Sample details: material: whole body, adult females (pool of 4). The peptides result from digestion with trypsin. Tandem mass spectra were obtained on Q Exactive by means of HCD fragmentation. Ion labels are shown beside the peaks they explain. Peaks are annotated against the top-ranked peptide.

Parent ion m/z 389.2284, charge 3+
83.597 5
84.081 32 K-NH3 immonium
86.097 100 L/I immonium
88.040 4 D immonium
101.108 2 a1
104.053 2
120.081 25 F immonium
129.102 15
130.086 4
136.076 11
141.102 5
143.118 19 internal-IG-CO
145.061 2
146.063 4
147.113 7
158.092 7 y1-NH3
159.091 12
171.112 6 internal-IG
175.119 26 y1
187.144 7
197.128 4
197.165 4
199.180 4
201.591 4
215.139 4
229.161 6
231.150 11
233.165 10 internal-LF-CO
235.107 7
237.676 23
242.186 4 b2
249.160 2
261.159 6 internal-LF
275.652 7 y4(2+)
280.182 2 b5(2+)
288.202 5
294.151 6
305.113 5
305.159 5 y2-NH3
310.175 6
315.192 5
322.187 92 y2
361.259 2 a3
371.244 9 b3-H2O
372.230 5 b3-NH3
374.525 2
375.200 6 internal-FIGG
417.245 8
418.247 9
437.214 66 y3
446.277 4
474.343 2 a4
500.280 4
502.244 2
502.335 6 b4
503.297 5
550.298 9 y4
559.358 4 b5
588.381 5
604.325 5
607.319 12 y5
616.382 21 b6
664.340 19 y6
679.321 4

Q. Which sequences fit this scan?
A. KLFIGGLDFR
Match confidence: 0.99